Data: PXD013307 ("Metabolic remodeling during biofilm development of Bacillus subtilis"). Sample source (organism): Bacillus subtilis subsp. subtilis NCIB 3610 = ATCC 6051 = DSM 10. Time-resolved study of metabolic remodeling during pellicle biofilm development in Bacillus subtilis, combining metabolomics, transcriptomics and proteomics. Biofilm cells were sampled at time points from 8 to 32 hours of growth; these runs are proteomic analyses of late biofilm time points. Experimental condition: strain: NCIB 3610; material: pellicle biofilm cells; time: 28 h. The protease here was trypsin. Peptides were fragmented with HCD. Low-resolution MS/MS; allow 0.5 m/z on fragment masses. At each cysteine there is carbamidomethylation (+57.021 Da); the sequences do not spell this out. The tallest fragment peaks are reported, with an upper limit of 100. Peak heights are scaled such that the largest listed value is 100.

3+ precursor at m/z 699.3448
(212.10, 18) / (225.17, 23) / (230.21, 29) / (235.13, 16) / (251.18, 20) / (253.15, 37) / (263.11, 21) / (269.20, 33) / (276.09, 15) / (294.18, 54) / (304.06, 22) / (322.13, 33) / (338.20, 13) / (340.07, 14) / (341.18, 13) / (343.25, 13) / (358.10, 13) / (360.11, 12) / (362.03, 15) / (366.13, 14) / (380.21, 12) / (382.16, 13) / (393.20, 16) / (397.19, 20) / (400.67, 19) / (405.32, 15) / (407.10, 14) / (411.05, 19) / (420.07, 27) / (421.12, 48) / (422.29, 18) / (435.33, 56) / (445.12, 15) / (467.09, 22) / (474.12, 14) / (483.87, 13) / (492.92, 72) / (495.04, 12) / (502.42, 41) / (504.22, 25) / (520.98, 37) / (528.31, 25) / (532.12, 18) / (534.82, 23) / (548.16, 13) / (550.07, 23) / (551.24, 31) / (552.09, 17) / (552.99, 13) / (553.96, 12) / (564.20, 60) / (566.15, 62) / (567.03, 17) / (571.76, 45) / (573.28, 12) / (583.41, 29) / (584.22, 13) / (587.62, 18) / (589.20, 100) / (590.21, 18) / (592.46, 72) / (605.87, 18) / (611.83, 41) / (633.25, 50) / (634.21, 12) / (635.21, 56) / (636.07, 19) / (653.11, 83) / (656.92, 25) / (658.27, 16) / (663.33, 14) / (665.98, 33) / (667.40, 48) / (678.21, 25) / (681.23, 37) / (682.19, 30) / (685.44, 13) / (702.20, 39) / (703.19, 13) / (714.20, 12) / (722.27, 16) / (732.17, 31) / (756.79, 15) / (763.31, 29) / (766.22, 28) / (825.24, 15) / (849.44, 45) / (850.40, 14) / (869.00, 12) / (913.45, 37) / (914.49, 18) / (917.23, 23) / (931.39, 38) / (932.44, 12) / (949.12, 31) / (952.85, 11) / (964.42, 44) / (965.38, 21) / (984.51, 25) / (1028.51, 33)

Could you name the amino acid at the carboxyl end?
Lysine, i.e. K.

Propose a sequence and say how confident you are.
* KAPSHLEPAHDFISGSQM(ox)K: 0.99

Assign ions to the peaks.
a3 (269.20); y2-H2O (276.09); y2 (294.18); b4-H2O (366.13); b7²⁺ (382.16); b10²⁺ (534.82); y5 (566.15); y5 isotope (567.03); y15³⁺ (571.76); y10²⁺ or b11-H2O²⁺ (583.41); b11²⁺ (592.46); y17³⁺ (633.25); y6 (653.11); b12²⁺ (665.98); y12²⁺ (667.40); b13²⁺ (722.27); y13²⁺ (732.17); b7 (763.31); y7 (766.22); y8 (913.45); y8 isotope (914.49); b9 (931.39); b9 isotope (932.44); y17²⁺ (949.12); y18²⁺ (984.51); y9 (1028.51)

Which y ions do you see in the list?
y2, y5, y6, y7, y8, y9, y12, y13, y15, y17 and y18.

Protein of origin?
Uncharacterized protein YuaE (yuaE, O32078), residues 80 to 98.

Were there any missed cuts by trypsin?
After K1; 1 in total.

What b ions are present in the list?
b7, b9, b10, b11, b12 and b13.